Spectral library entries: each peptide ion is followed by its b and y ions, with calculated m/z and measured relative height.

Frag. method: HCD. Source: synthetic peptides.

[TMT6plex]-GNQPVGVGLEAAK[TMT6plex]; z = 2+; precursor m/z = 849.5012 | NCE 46
287.192 440 b1+
376.276 360 y1+
401.235 829 b2+
447.313 230 y2+
518.350 240 y3+
529.293 999 b3+
626.346 140 b4+
647.393 100 y4+
725.414 140 b5+
760.477 30 y5+
782.436 230 b6+
817.498 110 y6+
881.504 60 b7+
916.567 20 y7+
938.526 70 b8+
973.588 50 y8+
1051.610 10 b9+
1169.709 10 y10+
1180.652 10 b10+

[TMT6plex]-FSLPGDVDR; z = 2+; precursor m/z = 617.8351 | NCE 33
175.119 949 y1+
290.146 75 y2+
377.239 250 b1+
389.214 999 y3+
464.271 300 b2+
577.355 724 b3+
658.315 350 y6+
731.429 25 b5+
771.400 100 y7+
846.456 899 b6+
858.432 325 y8+
945.524 100 b7+
1060.551 500 b8+

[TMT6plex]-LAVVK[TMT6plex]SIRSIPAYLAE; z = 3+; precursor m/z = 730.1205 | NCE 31
148.060 399 y1+
219.098 828 y2+
332.182 86 y3+
343.254 114 b1+
414.291 57 b2+
485.347 29 b5++
513.360 29 b3+
663.335 86 y6+
663.455 57 b8++
706.971 86 b9++
763.513 428 b10++
812.040 29 b11++
847.558 457 b12++
923.554 57 y15++
929.090 999 b13++
985.632 399 b14++
1021.151 86 b15++

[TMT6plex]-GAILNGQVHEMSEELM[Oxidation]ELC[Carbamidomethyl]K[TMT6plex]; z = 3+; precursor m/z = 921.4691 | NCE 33
287.192 50 b1+
358.229 90 b2+
376.276 549 y1+
471.313 210 b3+
536.306 440 y2+
560.327 490 b9++
584.397 150 b4+
624.849 999 b10++
649.390 260 y3+
690.369 260 b11++
733.885 200 b12++
778.433 270 y4+
798.406 310 b13++
862.927 480 b14++
883.520 420 b7+
919.469 250 b15++
925.468 180 y5+
982.588 490 b8+
1038.552 100 y6+
1167.595 80 y7+

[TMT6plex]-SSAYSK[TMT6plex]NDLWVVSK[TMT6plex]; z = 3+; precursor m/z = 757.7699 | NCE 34
317.202 90 b1+
376.276 210 y1+
404.234 60 b2+
463.308 400 y2+
475.271 90 b3+
541.816 30 b6++
562.376 440 y3+
598.837 50 b7++
638.335 70 b4+
656.351 999 b8++
661.445 310 y4+
712.893 300 b9++
725.367 40 b5+
805.933 240 b10++
817.488 30 y10++
847.524 170 y5+
855.467 150 b11++
899.019 20 y11++
905.001 60 b12++
934.538 20 y12++
960.608 180 y6+
978.054 30 y13++
1075.635 20 y7+
1311.694 30 b8+

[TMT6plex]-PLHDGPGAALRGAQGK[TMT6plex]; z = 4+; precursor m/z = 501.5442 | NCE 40
289.187 200 b3++
327.223 40 b1+
346.700 310 b4++
375.211 140 b5++
376.276 340 y1+
418.921 30 y11+++
423.737 30 b6++
433.297 270 y2+
440.307 999 b2+
452.248 80 b7++
479.803 70 y7++
487.766 30 b8++
515.322 170 y8++
550.841 140 y9++
561.356 50 y3+
577.366 80 b3+
579.351 529 y10++
627.878 310 y11++
632.393 50 y4+
656.388 480 y12++
689.414 170 y5+
692.393 110 b4+
713.902 130 y13++
749.414 80 b5+
782.431 40 y14++
1158.647 40 b10+

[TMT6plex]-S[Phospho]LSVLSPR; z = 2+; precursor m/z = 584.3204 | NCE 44
175.119 959 y1+
272.172 999 y2+
359.204 440 y3+
397.169 380 b1+
472.288 470 y4+
571.356 350 y5+
658.388 579 y6+
696.353 120 b4+
771.472 460 y7+
809.437 60 b5+

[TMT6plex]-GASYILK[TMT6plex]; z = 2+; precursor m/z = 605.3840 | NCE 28
287.192 270 b1+
358.229 539 b2+
376.276 999 y1+
445.261 130 b3+
489.360 629 y2+
602.444 150 y3+
608.324 190 b4+
721.408 210 b5+
765.507 80 y4+
834.492 140 b6+
852.539 140 y5+

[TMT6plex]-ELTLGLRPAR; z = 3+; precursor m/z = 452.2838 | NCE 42
172.108 40 y3++
175.119 999 y1+
246.156 90 y2+
250.159 20 y4++
306.701 30 y5++
335.211 80 y6++
343.209 859 y3+
359.213 999 b1+
391.753 60 y7++
442.277 80 y8++
472.297 839 b2+
498.819 170 y9++
506.821 40 b7++
555.348 320 b8++
573.345 729 b3+
669.415 60 y6+
686.429 70 b4+
743.450 190 b5+
782.500 20 y7+
856.534 30 b6+

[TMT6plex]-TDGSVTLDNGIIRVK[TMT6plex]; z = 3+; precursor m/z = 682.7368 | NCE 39
316.226 20 y3++
331.218 190 b1+
372.768 40 y4++
376.276 689 y1+
429.310 20 y5++
446.245 480 b2+
457.821 60 y6++
475.344 400 y2+
503.266 120 b3+
514.843 999 y7++
572.356 60 y8++
590.298 470 b4+
628.898 40 y9++
631.445 50 y3+
679.422 100 y10++
689.367 450 b5+
728.956 70 y11++
744.529 60 y4+
786.433 70 b13++
790.414 300 b6+
800.983 200 y13++
835.967 20 b14++
858.496 90 y14++
903.498 90 b7+
914.635 60 y6+
1018.525 400 b8+
1028.678 250 y7+
1132.568 40 b9+
1143.705 180 y8+
1189.590 170 b10+
1256.789 120 y9+
1302.674 40 b11+
1357.836 160 y10+
1456.905 30 y11+

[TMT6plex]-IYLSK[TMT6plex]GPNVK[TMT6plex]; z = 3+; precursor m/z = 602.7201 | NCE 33
343.254 689 b1+
343.724 30 y4++
376.276 639 y1+
475.344 130 y2+
506.318 300 b2+
532.349 490 b5++
550.863 190 y6++
560.860 470 b6++
589.387 60 y3+
594.379 649 y7++
609.387 40 b7++
619.402 260 b3+
650.921 470 y8++
666.408 220 b8++
686.440 260 y4+
706.434 90 b4+
715.942 180 b9++
732.453 999 y9++
743.461 380 y5+